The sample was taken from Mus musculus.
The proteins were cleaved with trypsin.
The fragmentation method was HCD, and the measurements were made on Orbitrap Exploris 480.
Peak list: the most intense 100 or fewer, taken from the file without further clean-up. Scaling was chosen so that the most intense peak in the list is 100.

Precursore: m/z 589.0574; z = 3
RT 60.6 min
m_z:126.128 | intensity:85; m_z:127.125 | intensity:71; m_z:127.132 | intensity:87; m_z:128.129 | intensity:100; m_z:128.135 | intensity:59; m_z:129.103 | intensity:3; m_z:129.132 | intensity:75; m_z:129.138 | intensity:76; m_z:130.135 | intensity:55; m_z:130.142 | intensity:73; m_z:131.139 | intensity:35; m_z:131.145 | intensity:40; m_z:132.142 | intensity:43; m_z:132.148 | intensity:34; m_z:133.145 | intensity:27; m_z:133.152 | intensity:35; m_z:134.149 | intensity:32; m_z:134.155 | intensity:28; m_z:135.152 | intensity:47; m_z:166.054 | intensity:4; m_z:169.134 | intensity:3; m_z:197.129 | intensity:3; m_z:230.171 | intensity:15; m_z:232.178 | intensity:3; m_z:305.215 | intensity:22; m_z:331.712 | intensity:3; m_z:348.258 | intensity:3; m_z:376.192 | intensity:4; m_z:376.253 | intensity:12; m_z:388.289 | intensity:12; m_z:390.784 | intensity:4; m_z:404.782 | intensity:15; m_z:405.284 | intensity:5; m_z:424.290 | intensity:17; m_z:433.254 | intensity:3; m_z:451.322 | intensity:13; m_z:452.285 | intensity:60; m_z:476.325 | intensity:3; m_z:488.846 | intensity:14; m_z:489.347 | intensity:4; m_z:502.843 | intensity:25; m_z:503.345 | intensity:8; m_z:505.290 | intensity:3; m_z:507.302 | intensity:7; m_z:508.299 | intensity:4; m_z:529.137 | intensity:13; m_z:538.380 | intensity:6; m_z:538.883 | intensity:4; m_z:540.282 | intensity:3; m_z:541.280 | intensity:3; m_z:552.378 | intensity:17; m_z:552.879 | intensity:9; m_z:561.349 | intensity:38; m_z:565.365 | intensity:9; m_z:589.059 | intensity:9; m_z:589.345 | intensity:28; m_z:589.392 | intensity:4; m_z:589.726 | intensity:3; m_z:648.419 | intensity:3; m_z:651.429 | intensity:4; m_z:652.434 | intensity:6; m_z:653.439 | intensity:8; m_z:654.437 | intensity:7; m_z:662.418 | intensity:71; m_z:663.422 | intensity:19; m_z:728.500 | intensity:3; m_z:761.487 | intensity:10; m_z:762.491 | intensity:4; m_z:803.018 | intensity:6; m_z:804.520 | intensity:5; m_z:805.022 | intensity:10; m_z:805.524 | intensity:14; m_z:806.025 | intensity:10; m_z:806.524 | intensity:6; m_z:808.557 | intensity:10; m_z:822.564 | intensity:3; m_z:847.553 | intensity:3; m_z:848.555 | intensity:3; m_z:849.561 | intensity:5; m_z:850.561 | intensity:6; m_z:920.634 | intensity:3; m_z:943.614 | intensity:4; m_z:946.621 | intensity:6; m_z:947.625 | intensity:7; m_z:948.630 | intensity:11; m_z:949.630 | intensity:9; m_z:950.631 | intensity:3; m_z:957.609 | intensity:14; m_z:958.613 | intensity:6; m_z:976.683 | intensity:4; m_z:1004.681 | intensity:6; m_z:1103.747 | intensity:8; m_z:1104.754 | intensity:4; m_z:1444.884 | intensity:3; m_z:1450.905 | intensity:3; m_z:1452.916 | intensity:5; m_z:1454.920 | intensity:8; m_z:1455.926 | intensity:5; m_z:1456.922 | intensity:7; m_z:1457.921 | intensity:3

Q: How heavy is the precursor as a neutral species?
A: 1764.150 Da, calculated as (m/z − 1.00728) × 3.

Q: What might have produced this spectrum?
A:
1. [+304.2071]-AK[+304.2071]PVVPNK[+304.2071] [99%]

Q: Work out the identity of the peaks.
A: y1+ +K[+304.2071] at 451.322, y2+ +N at 565.365, y3+ +P at 662.418, y3++ at 331.712, y4+ +V at 761.487, y6+ +PV at 957.609, b1+ +[+304.2071]-A at 376.253, b2+ +K[+304.2071] at 808.557, b2++ at 404.782, b4+ +PV at 1004.681, b4++ at 502.843, b5+ +V at 1103.747, b5++ at 552.378, a1+ at 348.258, a4+ at 976.683, prec+++ at 589.059, int(K[+304.2071]PVV) at 728.500, tag ion at 305.215, tag reporter at 126.128, tag reporter at 127.125, tag reporter at 127.132, tag reporter at 128.129, tag reporter at 128.135, tag reporter at 129.132, tag reporter at 129.138, tag reporter at 130.135, tag reporter at 130.142, tag reporter at 131.139, tag reporter at 131.145, tag reporter at 132.142, tag reporter at 132.148, tag reporter at 133.145, tag reporter at 133.152, tag reporter at 134.149, tag reporter at 134.155, tag reporter at 135.152, b2++ M+1 at 405.284, b4++ M+1 at 503.345, b5++ M+1 at 552.879, prec+++ M+1 at 589.392, prec+++ M+2 at 589.726, y3+ M+1 at 663.422, y4+ M+1 at 762.491, y6+ M+1 at 958.613, b5+ M+1 at 1104.754

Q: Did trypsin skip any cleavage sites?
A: Zero missed sites.